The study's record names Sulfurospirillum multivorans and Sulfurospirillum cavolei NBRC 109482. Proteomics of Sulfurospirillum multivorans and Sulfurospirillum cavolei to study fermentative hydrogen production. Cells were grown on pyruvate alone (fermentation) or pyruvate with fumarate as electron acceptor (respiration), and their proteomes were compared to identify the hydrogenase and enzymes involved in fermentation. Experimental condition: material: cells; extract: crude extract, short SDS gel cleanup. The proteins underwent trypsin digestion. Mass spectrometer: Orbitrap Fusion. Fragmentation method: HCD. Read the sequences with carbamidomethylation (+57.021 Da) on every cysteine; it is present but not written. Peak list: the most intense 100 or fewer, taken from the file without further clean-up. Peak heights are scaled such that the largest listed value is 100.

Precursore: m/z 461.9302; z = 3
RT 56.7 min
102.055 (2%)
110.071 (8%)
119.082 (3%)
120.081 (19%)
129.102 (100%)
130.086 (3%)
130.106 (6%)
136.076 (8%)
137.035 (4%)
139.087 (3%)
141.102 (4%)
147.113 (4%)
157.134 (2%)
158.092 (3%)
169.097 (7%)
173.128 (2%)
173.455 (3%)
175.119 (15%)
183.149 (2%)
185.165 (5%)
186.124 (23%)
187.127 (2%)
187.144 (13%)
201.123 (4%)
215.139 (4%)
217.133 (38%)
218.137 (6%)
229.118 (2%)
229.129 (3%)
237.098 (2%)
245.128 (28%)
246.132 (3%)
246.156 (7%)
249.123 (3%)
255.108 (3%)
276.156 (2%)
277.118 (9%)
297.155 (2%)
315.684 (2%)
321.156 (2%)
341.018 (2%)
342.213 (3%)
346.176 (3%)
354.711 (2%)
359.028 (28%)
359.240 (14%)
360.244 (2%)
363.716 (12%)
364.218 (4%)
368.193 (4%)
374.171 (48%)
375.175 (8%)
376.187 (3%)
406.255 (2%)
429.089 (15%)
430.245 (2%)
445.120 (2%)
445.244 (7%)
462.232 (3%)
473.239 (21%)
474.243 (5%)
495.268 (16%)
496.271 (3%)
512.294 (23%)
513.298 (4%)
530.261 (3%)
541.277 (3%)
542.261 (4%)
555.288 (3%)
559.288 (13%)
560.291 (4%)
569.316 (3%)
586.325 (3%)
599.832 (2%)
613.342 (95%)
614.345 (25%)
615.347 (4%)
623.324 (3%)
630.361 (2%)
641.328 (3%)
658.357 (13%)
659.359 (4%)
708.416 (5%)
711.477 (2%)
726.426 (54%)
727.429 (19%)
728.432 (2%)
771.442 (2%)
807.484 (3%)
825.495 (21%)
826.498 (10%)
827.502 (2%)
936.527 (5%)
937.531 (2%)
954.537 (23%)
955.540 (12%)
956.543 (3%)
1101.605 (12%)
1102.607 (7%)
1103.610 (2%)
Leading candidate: GKPFEVLTH[+15.9949]LAR, probability 90%
Error: +1.3 ppm; Matched intensity: 76%; Bond coverage: 10 of 11; From protein: Two-component system response regulator (SMUL_0314, A0AA86AJC0); Residues: 149-160; Taxon: Sulfurospirillum multivorans; Neutral mass: 1382.769 Da
Fragment matches:
Imm-E: 102.055
Imm-H: 110.071
Imm-F: 120.081
y1-NH3: 158.092
b2-NH3: 169.097
y1: 175.119
b2: 186.124
b2 isotope: 187.127
int LT-CO: 187.144
int EV-CO: 201.123
int LT: 215.139
int PF-CO: 217.133
int PF-CO isotope: 218.137
int EV: 229.118
y2-NH3: 229.129
int TH[+15.9949]-H2O: 237.098
int PF: 245.128
int PF isotope: 246.132
y2: 246.156
int FE-CO: 249.123
int TH[+15.9949]: 255.108
int FE: 277.118
y3-NH3: 342.213
y6-H2O^2+: 354.711
y3: 359.240
y3 isotope: 360.244
y6^2+: 363.716
y6^2+ isotope: 364.218
int LTH[+15.9949]: 368.193
int PFE: 374.171
int PFE isotope: 375.175
int FEV: 376.187
b4: 430.245
int PFEV: 473.239
int PFEV isotope: 474.243
y4-NH3: 495.268
y4-NH3 isotope: 496.271
y4: 512.294
y4 isotope: 513.298
b5-H2O: 541.277
b5-NH3: 542.261
b5: 559.288
b5 isotope: 560.291
int PFEVL: 586.325
y10^2+: 599.832
y5: 613.342
y5 isotope: 614.345
y5 2nd isotope: 615.347
a6: 630.361
b6-NH3: 641.328
b6: 658.357
b6 isotope: 659.359
y6-H2O: 708.416
y6: 726.426
y6 isotope: 727.429
y6 2nd isotope: 728.432
b7: 771.442
y7-H2O: 807.484
y7: 825.495
y7 isotope: 826.498
y7 2nd isotope: 827.502
y8-H2O: 936.527
y8-H2O isotope: 937.531
y8: 954.537
y8 isotope: 955.540
y8 2nd isotope: 956.543
y9: 1101.605
y9 isotope: 1102.607
y9 2nd isotope: 1103.610